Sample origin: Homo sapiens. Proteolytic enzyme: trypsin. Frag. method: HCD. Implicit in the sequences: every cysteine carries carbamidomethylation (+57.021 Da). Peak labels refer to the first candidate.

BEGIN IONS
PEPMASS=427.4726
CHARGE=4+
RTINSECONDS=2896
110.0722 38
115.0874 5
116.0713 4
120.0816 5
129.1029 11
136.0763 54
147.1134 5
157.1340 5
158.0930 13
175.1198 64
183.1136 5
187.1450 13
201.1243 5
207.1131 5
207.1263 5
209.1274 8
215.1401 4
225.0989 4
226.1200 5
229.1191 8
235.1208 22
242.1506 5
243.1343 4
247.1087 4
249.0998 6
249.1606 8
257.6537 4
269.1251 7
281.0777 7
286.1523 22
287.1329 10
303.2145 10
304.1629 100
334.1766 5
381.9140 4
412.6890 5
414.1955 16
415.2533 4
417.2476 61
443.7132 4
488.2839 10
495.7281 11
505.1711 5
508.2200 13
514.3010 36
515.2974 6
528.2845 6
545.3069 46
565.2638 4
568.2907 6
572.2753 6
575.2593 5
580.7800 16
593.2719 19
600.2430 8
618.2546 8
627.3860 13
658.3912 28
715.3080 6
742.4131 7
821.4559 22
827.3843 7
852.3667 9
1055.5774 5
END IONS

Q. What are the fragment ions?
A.
* 175.1198 = y1
* 304.1629 = y2
* 417.2476 = y3
* 209.1274 = y3++
* 488.2839 = y4
* 545.3069 = y5
* 658.3912 = y6
* 821.4559 = y7
* 1055.5774 = y9
* 528.2845 = y9++
* 443.7132 = b8++
* 286.1523 = y2-H2O
* 158.0930 = a2
* 287.1329 = a3
* 183.1136 = internal SL-H2O
* 201.1243 = internal SL
* 207.1263 = internal PH-CO
* 215.1401 = internal LE-CO
* 225.0989 = internal HS
* 235.1208 = internal PH
* 242.1506 = internal LGA
* 243.1343 = internal LE
* 334.1766 = internal YLG
* 568.2907 = internal PHYLG
* 110.0722 = immonium H
* 136.0763 = immonium Y

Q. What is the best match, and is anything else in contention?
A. NAEHSLPHYLGALER
Posterior probability: 99%

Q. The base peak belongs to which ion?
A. The m/z 304.1629 peak is y2, meaning the last 2 residues (ER), charge 1+.

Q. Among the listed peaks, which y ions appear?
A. y1, y2, y3, y4, y5, y6, y7 and y9.